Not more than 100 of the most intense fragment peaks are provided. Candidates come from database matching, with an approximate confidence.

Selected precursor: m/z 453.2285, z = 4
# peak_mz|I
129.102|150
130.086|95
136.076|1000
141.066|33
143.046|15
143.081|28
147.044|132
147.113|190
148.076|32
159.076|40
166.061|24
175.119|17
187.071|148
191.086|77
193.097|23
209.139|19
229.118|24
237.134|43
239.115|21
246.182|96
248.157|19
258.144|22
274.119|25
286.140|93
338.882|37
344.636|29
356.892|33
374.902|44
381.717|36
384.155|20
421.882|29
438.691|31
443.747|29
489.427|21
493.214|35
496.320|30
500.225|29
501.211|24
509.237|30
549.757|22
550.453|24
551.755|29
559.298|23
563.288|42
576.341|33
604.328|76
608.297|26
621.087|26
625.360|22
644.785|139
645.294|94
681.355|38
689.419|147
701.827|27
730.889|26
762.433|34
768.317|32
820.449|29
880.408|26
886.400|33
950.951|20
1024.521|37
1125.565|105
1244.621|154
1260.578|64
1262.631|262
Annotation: 136.08 = immonium Y, 1262.63 = y10, 147.11 = y1, 1244.62 = y10-H2O, 129.10 = y1-H2O, 187.07 = int GE, 1125.57 = y9, 246.18 = y2, 130.09 = y1-NH3, 286.14 = int GEV, 237.13 = int VH, 563.29 = y9++, 159.08 = int GE-CO, 681.36 = y11++, 1024.52 = y8, 381.72 = y6++, 762.43 = y6, 496.32 = y4, 730.89 = y12++, 229.12 = int EV, 501.21 = int HTFD, 193.10 = a2, 625.36 = y5, 239.12 = int HT, 209.14 = int VH-CO
Top candidate: YGEVVHTFDHEHIVK (confidence 99%)
Modified residues: none; Chemical formula: C83H120N22O24; Bond coverage: 10 of 14; Neutral mass: 1808.885 Da

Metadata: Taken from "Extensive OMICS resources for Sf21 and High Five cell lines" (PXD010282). Organisms in this study: Spodoptera frugiperda and Trichoplusia ni. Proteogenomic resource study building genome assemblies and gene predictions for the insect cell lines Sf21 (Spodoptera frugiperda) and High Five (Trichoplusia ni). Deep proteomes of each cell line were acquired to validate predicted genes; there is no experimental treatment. enzyme=trypsin. The peak lists were processed by MaxQuant, which moves fragments of known charge to their 1+ m/z.